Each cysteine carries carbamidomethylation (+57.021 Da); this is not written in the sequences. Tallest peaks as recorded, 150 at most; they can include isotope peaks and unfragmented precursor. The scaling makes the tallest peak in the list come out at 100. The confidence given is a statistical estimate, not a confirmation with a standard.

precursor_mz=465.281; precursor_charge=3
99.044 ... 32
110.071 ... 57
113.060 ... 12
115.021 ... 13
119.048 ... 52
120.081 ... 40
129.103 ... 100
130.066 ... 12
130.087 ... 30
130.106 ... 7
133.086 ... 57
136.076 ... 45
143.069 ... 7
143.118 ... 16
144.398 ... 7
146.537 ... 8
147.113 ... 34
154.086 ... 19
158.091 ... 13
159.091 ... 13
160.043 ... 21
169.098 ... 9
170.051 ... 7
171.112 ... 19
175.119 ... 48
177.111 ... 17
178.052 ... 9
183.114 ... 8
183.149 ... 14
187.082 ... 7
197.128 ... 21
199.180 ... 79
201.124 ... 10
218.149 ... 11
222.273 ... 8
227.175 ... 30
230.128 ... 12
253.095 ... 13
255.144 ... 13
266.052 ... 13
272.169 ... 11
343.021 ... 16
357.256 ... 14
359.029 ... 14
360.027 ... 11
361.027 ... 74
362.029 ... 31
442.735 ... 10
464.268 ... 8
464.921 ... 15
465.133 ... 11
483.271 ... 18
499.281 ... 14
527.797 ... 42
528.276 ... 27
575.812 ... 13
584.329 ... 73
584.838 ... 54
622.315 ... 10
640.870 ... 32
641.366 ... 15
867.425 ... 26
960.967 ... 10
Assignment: ILLGLGTSRPNPR [almost certain, 99%]
Modifications: none
Molecular formula: C61H108N20O17
Explained intensity: 26%
Cleavages seen: 8 of 12
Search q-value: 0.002
Source protein: Tuberin (Tsc2, Q61037)
Stretches of unproven order: G6-R9, P10-N11
Ion assignments: a2 199.180 | y11++ 584.329 | y1 175.119 | y10++ 527.797 | y12++ 640.870 | b2 227.175 | y4 483.271 | y9++ 499.281 | y2-NH3 255.144 | y1-NH3 158.091 | y11-NH3++ 575.812 | y2 272.169 | y8++ 442.735

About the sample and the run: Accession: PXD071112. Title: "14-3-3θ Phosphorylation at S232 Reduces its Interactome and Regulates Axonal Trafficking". This one is from Mus musculus. Recorded for this sample: material: cerebral cortex; genotype: 14-3-3θ S232A knock-in; sex: male; time: 3 months of age; extract: anti-14-3-3θ immunoprecipitation. Digestion of the proteins employed trypsin. The spectra come from LTQ Orbitrap Velos, and fragmentation was by HCD.